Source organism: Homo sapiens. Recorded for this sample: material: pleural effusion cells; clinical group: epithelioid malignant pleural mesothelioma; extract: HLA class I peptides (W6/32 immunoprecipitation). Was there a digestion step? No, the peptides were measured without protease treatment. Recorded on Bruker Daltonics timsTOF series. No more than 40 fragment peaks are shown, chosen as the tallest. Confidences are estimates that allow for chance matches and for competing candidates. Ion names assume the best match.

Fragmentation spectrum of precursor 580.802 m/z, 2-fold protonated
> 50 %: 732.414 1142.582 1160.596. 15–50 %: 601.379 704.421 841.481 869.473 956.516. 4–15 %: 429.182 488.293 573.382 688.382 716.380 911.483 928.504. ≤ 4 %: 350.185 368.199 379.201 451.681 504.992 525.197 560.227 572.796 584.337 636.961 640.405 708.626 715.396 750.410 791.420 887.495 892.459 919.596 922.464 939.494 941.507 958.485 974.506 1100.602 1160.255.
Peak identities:
| m/z | ion |
|---|---|
| 429.18 | y(3) |
| 560.23 | y(4) |
| 488.29 | b(4) |
| 601.38 | b(5) |
| 732.41 | b(6) |
| 869.47 | b(7) |
| 956.52 | b(8) |
| 584.34 | b(5)-NH3 |
| 715.40 | b(6)-NH3 |
| 939.49 | b(8)-NH3 |
| 573.38 | a(5) |
| 704.42 | a(6) |
| 841.48 | a(7) |
| 928.50 | a(8) |
| 1160.60 | parent |
Rank 1: RLAFLMHSW (confidence 0.99)
PTMs: none
Theoretical neutral mass: 1159.5961 Da
Explained intensity: 75%
Cleavages seen: 5 of 8
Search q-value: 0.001
From protein: Cysteine--tRNA ligase, cytoplasmic (CARS1, P49589)
Organism: Homo sapiens
Observed mass: 1159.589 Da
Order not shown by the fragments: R1-F4